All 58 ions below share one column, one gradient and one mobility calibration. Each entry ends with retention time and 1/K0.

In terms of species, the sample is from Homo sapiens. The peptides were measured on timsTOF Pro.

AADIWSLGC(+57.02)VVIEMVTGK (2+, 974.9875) RT 47.0 min; 1/K0 = 1.157
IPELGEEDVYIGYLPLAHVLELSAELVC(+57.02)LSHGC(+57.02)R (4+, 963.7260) RT 46.5 min; 1/K0 = 1.162
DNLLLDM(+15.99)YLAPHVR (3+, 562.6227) RT 26.2 min; 1/K0 = 0.857
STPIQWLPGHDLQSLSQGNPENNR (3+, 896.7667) RT 24.3 min; 1/K0 = 0.986
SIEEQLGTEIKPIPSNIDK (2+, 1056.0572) RT 21.4 min; 1/K0 = 1.239
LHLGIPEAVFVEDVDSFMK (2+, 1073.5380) RT 36.4 min; 1/K0 = 1.246
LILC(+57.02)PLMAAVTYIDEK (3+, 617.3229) RT 37.7 min; 1/K0 = 0.928
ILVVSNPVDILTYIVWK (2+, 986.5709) RT 44.7 min; 1/K0 = 1.177
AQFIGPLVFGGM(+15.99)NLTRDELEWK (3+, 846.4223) RT 31.5 min; 1/K0 = 1.005
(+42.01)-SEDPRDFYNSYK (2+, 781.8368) RT 7.8 min; 1/K0 = 1.039
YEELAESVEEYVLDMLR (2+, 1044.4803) RT 43.5 min; 1/K0 = 1.189
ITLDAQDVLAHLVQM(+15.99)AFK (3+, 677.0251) RT 39.6 min; 1/K0 = 0.962
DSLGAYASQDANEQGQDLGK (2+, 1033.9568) RT 14.6 min; 1/K0 = 1.172
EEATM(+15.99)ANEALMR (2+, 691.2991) RT 10.5 min; 1/K0 = 0.974
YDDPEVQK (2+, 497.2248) RT 4.6 min; 1/K0 = 0.885
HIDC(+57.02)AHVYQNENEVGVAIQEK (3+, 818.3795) RT 15.3 min; 1/K0 = 0.964
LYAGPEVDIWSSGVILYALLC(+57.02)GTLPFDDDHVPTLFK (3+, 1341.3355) RT 47.0 min; 1/K0 = 1.173
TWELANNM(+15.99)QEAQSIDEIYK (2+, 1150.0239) RT 23.2 min; 1/K0 = 1.237
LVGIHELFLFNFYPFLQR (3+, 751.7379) RT 40.4 min; 1/K0 = 0.918
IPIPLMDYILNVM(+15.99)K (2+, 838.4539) RT 37.8 min; 1/K0 = 1.089
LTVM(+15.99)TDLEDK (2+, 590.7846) RT 13.1 min; 1/K0 = 0.925
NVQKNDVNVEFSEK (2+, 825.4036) RT 16.0 min; 1/K0 = 1.068
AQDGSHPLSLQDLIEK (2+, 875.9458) RT 22.5 min; 1/K0 = 1.116
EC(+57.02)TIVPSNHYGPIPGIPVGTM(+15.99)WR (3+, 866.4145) RT 26.5 min; 1/K0 = 0.982
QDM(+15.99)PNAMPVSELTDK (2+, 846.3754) RT 17.2 min; 1/K0 = 1.072
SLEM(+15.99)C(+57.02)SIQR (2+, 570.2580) RT 7.6 min; 1/K0 = 0.889
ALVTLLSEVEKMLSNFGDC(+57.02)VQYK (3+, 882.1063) RT 29.8 min; 1/K0 = 1.010
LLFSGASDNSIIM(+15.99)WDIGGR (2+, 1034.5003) RT 31.2 min; 1/K0 = 1.188
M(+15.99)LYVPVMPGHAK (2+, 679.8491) RT 17.7 min; 1/K0 = 0.982
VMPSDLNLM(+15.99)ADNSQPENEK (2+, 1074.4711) RT 17.1 min; 1/K0 = 1.207
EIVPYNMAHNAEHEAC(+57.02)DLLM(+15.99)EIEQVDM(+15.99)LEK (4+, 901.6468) RT 33.8 min; 1/K0 = 1.088
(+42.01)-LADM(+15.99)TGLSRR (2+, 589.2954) RT 14.1 min; 1/K0 = 0.927
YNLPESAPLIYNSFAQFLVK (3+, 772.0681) RT 39.3 min; 1/K0 = 1.014
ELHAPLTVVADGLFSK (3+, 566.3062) RT 27.5 min; 1/K0 = 0.901
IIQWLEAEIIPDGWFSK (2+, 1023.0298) RT 38.0 min; 1/K0 = 1.203
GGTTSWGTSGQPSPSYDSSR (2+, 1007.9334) RT 12.4 min; 1/K0 = 1.137
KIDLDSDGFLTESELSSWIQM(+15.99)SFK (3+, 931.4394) RT 37.8 min; 1/K0 = 0.996
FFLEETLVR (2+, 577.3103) RT 24.9 min; 1/K0 = 0.919
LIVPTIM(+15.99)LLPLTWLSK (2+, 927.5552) RT 42.8 min; 1/K0 = 1.139
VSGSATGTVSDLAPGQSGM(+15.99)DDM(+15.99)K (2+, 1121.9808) RT 13.0 min; 1/K0 = 1.239
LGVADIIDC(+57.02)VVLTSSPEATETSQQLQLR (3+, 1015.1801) RT 37.4 min; 1/K0 = 1.246
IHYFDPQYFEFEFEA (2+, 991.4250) RT 33.2 min; 1/K0 = 1.162
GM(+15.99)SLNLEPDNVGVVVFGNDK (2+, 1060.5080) RT 26.8 min; 1/K0 = 1.204
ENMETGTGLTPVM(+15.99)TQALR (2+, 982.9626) RT 18.6 min; 1/K0 = 1.155
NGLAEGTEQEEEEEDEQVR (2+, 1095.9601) RT 11.8 min; 1/K0 = 1.173
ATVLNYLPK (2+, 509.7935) RT 20.6 min; 1/K0 = 0.862
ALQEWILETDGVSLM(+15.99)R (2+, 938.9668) RT 27.9 min; 1/K0 = 1.147
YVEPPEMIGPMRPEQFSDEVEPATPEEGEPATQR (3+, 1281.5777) RT 24.8 min; 1/K0 = 1.137
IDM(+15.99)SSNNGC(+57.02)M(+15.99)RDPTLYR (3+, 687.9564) RT 9.6 min; 1/K0 = 0.864
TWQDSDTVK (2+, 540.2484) RT 6.6 min; 1/K0 = 0.875
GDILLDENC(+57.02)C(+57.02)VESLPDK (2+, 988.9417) RT 21.3 min; 1/K0 = 1.152
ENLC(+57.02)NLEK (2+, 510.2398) RT 9.2 min; 1/K0 = 0.857
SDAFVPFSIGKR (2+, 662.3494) RT 23.6 min; 1/K0 = 1.014
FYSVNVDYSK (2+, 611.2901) RT 16.2 min; 1/K0 = 0.924
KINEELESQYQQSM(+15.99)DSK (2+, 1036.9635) RT 11.2 min; 1/K0 = 1.184
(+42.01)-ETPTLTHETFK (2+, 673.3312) RT 5.3 min; 1/K0 = 0.970
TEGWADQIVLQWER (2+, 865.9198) RT 29.3 min; 1/K0 = 1.079
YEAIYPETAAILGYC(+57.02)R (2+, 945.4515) RT 26.2 min; 1/K0 = 1.151